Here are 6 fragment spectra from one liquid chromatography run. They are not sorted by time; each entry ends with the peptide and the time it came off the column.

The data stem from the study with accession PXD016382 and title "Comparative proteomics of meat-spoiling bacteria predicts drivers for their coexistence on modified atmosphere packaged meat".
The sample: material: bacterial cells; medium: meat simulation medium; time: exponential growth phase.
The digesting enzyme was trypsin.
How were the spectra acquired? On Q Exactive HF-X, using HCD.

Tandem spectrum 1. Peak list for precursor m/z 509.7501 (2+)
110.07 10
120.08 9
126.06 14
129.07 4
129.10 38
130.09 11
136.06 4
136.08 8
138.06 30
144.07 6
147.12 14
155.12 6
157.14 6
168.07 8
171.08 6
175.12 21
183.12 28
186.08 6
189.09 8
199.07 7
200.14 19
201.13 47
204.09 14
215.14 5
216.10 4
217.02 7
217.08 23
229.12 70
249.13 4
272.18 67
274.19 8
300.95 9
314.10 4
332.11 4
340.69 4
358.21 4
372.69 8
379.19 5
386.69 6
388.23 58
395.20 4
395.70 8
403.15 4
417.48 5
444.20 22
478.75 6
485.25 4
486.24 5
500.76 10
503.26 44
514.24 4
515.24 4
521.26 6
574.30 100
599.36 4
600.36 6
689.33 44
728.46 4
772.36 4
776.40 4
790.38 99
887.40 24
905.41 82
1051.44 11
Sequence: IDTDAN(+0.98)NVR (confidence 0.98)
Annotation: 175.12 [y1]; 189.09 [int. DT-CO]; 199.07 [int. DT-H2O]; 201.13 [a2]; 217.08 [int. DT]; 229.12 [b2]; 274.19 [y2]; 314.10 [int. DTD-H2O]; 332.11 [int. DTD]; 386.69 [y7-H2O²⁺]; 388.23 [y3]; 403.15 [int. DTDA]; 444.20 [y8-H2O²⁺]; 485.25 [y4-H2O]; 486.24 [y4-NH3]; 503.26 [y4]; 574.30 [y5]; 689.33 [y6]; 772.36 [y7-H2O]; 790.38 [y7]; 887.40 [y8-H2O]; 905.41 [y8]
RT (min): 25.8

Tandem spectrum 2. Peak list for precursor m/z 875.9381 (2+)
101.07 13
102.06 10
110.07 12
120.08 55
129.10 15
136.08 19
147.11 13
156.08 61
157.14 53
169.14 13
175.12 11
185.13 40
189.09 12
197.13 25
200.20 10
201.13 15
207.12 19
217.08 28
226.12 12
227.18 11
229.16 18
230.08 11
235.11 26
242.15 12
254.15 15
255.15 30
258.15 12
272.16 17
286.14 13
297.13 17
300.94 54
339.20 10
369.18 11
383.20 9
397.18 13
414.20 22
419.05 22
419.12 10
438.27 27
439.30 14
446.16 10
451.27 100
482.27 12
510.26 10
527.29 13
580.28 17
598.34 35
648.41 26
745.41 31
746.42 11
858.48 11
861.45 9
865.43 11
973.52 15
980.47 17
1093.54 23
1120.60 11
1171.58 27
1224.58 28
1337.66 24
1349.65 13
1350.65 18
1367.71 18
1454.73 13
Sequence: N(+0.98)GLQLMIDREPVSFM (confidence 0.95)
Annotation: 101.07 [immonium Q]; 102.06 [immonium E]; 120.08 [immonium F]; 258.15 [a3]; 286.14 [b3]; 297.13 [y2]; 397.18 [b4-NH3]; 414.20 [b4]; 510.26 [b5-NH3]; 527.29 [b5]; 580.28 [y5]; 865.43 [y7]; 980.47 [y8]; 1093.54 [y9]; 1171.58 [b10]; 1224.58 [y10]; 1337.66 [y11]; 1367.71 [b12]; 1454.73 [b13]
RT (min): 65.3

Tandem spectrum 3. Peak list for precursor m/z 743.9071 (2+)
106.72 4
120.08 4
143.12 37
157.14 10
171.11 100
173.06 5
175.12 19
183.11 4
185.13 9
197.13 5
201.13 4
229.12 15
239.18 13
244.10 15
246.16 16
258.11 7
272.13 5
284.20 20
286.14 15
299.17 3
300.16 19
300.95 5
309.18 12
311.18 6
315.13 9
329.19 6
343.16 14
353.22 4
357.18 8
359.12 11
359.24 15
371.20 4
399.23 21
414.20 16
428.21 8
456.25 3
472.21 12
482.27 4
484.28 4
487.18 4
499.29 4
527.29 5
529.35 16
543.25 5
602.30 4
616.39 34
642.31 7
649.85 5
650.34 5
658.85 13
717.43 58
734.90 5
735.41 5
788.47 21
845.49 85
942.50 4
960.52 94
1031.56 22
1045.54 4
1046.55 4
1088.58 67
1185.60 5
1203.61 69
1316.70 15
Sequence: VALDGAN(+0.98)GATSGLLAR (confidence 0.99)
Annotation: 143.12 [a2]; 157.14 [int. AL-CO]; 171.11 [b2]; 173.06 [int. DG]; 175.12 [y1]; 185.13 [int. AL]; 201.13 [int. LD-CO]; 229.12 [int. LD]; 244.10 [int. DGA]; 246.16 [y2]; 284.20 [b3]; 286.14 [int. LDG]; 300.16 [int. ALD]; 315.13 [int. AN(+0.98)GA]; 357.18 [int. ALDG]; 359.12 [int. DGAN(+0.98)]; 359.24 [y3]; 399.23 [b4]; 456.25 [b5]; 499.29 [a6]; 527.29 [b6]; 529.35 [y5]; 616.39 [y6]; 642.31 [b7]; 649.85 [y14-H2O²⁺]; 650.34 [y14-NH3²⁺]; 658.85 [y14²⁺]; 717.43 [y7]; 734.90 [prec-H2O²⁺]; 788.47 [y8]; 845.49 [y9]; 960.52 [y10]; 1031.56 [y11]; 1088.58 [y12]; 1185.60 [y13-H2O]; 1203.61 [y13]; 1316.70 [y14]
RT (min): 47.5

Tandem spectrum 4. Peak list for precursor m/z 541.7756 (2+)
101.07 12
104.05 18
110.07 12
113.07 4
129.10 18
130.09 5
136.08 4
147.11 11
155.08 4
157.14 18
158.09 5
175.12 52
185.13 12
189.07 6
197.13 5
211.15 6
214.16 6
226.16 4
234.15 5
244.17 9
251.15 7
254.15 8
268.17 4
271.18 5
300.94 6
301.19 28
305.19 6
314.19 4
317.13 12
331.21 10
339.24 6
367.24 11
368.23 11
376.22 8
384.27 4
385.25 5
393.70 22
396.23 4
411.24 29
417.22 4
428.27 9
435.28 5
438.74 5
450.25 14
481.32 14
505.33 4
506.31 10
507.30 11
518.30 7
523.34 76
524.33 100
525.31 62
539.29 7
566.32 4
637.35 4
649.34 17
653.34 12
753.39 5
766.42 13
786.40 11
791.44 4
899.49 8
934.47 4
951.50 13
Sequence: MGQINYAASK (confidence 0.99)
Annotation: 101.07 [immonium Q]; 104.05 [immonium M]; 129.10 [y1-H2O]; 130.09 [y1-NH3]; 136.08 [immonium Y]; 147.11 [y1]; 189.07 [b2]; 234.15 [y2]; 305.19 [y3]; 317.13 [b3]; 376.22 [y4]; 438.74 [y8-H2O²⁺]; 539.29 [y5]; 653.34 [y6]; 766.42 [y7]; 934.47 [y9-NH3]; 951.50 [y9]
RT (min): 32.4

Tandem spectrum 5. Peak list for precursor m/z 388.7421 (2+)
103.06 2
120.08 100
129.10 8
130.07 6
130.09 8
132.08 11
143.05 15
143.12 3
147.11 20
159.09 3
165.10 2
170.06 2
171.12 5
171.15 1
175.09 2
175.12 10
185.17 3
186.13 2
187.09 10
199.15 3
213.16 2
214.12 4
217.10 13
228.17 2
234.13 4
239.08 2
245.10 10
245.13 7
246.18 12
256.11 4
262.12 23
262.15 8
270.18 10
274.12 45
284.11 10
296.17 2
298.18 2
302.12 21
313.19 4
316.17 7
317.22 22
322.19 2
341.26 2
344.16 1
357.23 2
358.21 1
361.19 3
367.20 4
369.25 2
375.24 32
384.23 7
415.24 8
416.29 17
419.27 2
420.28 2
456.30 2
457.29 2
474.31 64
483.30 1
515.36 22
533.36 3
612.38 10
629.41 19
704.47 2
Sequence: FNVVAVK (confidence 0.99)
Annotation: 120.08 [immonium F]; 129.10 [y1-H2O]; 130.09 [y1-NH3]; 143.12 [int. VA-CO]; 147.11 [y1]; 171.12 [int. VA]; 171.15 [int. VV-CO]; 186.13 [int. NV-CO]; 199.15 [int. VV]; 214.12 [int. NV]; 228.17 [y2-H2O]; 234.13 [a2]; 245.10 [b2-NH3]; 246.18 [y2]; 262.12 [b2]; 270.18 [int. VVA]; 313.19 [int. NVV]; 317.22 [y3]; 344.16 [b3-NH3]; 361.19 [b3]; 369.25 [int. VVAV]; 384.23 [int. NVVA]; 416.29 [y4]; 515.36 [y5]; 612.38 [y6-NH3]; 629.41 [y6]
RT (min): 42.6

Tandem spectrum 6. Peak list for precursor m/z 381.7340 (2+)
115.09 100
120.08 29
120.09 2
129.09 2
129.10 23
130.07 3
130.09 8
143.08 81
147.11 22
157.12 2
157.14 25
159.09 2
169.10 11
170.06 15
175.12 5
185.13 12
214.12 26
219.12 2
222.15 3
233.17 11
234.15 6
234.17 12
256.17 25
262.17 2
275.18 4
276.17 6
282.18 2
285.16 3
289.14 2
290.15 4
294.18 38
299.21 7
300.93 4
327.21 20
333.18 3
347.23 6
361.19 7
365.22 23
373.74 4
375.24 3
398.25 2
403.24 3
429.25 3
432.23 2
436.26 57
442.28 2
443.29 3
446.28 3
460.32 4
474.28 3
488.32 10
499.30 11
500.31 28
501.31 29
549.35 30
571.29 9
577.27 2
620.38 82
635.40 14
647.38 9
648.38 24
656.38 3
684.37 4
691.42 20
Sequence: AAAIAAFK (confidence 0.99)
Annotation: 115.09 [a2]; 120.08 [immonium F]; 129.10 [y1-H2O]; 130.09 [y1-NH3]; 143.08 [b2]; 147.11 [y1]; 157.14 [int. AI-CO]; 185.13 [int. AI]; 214.12 [b3]; 219.12 [int. AF]; 256.17 [int. AAI]; 275.18 [y5²⁺]; 276.17 [y2-H2O]; 290.15 [int. AAF]; 294.18 [y2]; 299.21 [a4]; 327.21 [b4]; 365.22 [y3]; 398.25 [b5]; 403.24 [int. IAAF]; 436.26 [y4]; 549.35 [y5]; 620.38 [y6]; 691.42 [y7]
RT (min): 38.3